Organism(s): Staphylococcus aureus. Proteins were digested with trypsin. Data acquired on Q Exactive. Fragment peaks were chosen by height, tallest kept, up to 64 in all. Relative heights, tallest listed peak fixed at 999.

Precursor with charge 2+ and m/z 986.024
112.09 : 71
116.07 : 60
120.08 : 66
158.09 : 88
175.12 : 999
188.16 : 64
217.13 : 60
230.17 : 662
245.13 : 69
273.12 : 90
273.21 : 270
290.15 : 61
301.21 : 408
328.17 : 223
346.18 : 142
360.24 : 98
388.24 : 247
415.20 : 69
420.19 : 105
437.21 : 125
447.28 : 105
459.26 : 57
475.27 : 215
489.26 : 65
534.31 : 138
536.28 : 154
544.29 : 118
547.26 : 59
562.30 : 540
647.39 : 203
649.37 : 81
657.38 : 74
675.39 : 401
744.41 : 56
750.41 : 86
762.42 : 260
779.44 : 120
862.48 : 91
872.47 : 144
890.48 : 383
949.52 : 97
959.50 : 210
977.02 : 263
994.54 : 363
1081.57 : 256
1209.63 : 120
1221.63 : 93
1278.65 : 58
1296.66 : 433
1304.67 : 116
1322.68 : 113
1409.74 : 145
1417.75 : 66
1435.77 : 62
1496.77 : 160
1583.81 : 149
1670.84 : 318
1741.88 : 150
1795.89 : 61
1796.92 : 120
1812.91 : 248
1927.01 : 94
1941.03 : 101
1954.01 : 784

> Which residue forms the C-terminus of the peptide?
R, that is, arginine.

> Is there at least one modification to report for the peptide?
Modified: yes (a TMT 6/10/11-plex tag on the N-terminus).

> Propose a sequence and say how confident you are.
1. [TMT6plex]-ASSSISQSPFTIVFDR 0.99

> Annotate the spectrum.
175.12 y1
290.15 y2
437.21 y3
536.28 y4
649.37 y5
750.41 y6
994.54 y8
1081.57 y9
1209.63 y10
1296.66 y11
1409.74 y12
1496.77 y13
1583.81 y14
1670.84 y15
301.21 b1
388.24 b2
475.27 b3
562.30 b4
675.39 b5
762.42 b6
890.48 b7
1221.63 b10
1322.68 b11
1435.77 b12
1796.92 b15
158.09 y1-NH3
273.12 y2-NH3
420.19 y3-NH3
489.26 y8-NH3++
1278.65 y11-H2O
544.29 b4-H2O
657.38 b5-H2O
744.41 b6-H2O
872.47 b7-H2O
959.50 b8-H2O
1304.67 b11-H2O
1417.75 b12-H2O
273.21 a1
360.24 a2
447.28 a3
534.31 a4
647.39 a5
862.48 a7
977.02 precursor-H2O++
217.13 int. PF-CO
245.13 int. PF
328.17 int. PFT-H2O
346.18 int. PFT
459.26 int. PFTI
112.09 imm(R-NH3)
120.08 imm(F)
230.17 whole tag

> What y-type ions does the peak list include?
y1, y2, y3, y4, y5, y6, y8, y9, y10, y11, y12, y13, y14 and y15.

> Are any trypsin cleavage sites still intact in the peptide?
Count: 0.